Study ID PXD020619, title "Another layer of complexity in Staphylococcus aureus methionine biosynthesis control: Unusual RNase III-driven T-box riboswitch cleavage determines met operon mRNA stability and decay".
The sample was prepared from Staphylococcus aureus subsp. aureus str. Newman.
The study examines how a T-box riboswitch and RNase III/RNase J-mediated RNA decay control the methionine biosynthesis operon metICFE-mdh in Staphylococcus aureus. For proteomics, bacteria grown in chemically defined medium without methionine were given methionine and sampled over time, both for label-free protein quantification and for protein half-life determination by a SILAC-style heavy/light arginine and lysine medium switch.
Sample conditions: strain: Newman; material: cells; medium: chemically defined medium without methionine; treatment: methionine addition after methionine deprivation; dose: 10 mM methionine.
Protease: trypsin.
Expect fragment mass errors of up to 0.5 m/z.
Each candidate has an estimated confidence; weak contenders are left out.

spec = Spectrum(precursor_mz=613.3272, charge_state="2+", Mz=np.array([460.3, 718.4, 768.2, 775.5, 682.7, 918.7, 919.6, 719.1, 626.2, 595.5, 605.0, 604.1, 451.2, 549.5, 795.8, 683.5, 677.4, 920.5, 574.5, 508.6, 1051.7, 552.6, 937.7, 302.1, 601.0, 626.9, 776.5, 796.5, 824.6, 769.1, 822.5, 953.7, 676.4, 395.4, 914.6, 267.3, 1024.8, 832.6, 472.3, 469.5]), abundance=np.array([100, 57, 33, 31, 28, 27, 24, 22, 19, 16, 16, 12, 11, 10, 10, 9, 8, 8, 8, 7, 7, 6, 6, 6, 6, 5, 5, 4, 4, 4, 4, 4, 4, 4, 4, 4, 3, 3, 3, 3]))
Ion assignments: 549.5 y4, 775.5 y6, 451.2 b3, 677.4 b5, 824.6 b6, 937.7 b7, 1051.7 b8, 914.6 y7-NH3, 460.3 b7-H2O^2, 267.3 a2, 796.5 a6, 776.5 y6+i
Shortlist: {"FFRPEFLNR": "high"}
Modified residues: none
Elemental formula: C59H84N16O13
Precursor mass error: -0.4 ppm
Intensity explained: 36%
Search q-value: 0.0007
Neutral mass: 1224.640 Da
Residues the ladder does not order: F1-R3, P4-E5